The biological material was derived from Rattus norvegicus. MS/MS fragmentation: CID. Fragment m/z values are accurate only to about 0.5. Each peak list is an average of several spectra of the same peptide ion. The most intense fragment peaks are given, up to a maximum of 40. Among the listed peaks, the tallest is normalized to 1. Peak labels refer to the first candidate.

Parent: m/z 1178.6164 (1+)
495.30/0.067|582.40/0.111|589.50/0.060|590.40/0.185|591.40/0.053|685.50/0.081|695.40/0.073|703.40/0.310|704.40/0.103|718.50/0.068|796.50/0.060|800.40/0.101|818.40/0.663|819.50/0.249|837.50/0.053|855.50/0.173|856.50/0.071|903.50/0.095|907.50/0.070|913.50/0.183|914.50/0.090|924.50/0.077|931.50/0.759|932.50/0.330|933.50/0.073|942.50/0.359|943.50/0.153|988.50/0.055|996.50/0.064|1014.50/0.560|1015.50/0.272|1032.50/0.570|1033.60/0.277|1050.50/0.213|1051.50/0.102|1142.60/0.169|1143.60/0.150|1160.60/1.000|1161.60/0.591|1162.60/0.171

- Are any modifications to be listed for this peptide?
  Modifications to report: none.

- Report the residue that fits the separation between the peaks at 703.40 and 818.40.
  A difference of 115.00 is observed; it matches aspartate (D), residue mass 115.03.

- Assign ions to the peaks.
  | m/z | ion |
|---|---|
| 590.40 | b5+ |
| 591.40 | b5+ M+1 |
| 685.50 | b6-H2O+ |
| 703.40 | b6+ |
| 704.40 | b6+ M+1 |
| 718.50 | y6+ |
| 800.40 | b7-H2O+ |
| 818.40 | b7+ |
| 819.50 | b7+ M+1 |
| 855.50 | y7+ |
| 856.50 | y7+ M+1 |
| 903.50 | a8+ |
| 913.50 | b8-H2O+ |
| 914.50 | b8-H2O+ M+1 |
| 931.50 | b8+ |
| 932.50 | b8+ M+1 |
| 942.50 | y8+ |
| 943.50 | y8+ M+1 |
| 1014.50 | b9-H2O+ |
| 1015.50 | b9-H2O+ M+1 |
| 1032.50 | b9+ |
| 1033.60 | b9+ M+1 |
| 1160.60 | precursor-H2O+ |

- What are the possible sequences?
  {"VHSHEIDLTK": 0.99}

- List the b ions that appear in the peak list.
  b5, b6, b7, b8 and b9.

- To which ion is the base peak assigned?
  That peak, m/z 1160.60, is precursor-H2O+: the whole peptide after loss of water.

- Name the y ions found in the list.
  y6, y7 and y8.